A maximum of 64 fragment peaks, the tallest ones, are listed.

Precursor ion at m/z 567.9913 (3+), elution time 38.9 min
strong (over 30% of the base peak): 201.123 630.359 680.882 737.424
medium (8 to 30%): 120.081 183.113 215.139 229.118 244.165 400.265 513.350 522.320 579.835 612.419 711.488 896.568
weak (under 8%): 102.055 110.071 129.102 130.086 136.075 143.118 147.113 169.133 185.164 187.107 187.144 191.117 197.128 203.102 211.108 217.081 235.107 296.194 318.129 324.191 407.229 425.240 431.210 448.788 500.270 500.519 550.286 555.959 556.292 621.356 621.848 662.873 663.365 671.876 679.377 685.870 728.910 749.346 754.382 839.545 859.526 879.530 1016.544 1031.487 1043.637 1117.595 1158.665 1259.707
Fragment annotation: y1 +K 147.113, y2 +P 244.165, y3 +R 400.265, y4 +L 513.350, y5 +V 612.419, y6 +V 711.488, y7 +Q 839.545, y8 +G 896.568, y8++ 448.788, y9 +F 1043.637, y9++ 522.320, y10 +D 1158.665, y10++ 579.835, y11 +T 1259.707, y11++ 630.359, y12++ +T 680.882, y13++ +I 737.424, b2 +EV 229.118, y1-H2O 129.102, y1-NH3 130.086, y11-H2O++ 621.356, y11-NH3++ 621.848, y12-H2O++ 671.876, y13-NH3++ 728.910, b2-H2O 211.108, b3-H2O 324.191, b4-H2O 425.240, a1 102.055, a2 201.123, internal IT-CO 187.144, internal IT-H2O 197.128, internal TT 203.102, internal IT 215.139, internal TD 217.081, internal TTD 318.129, internal ITTD 431.210, F immonium 120.081
Best candidate: EVITTDFGQVVLRPK, secure
Elemental formula: C77H128N20O23
Matched intensity: 82%
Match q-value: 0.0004
Neutral mass: 1700.952 Da
Peptide ends: one end was not made by the enzyme
Order not fixed by the main ion series: E1-V2

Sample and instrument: The sample: run type: standard; material: synthetic tryptic peptide pool. Instrument: Orbitrap Fusion ETD; fragmentation: HCD. Sample: chemically synthesised peptides.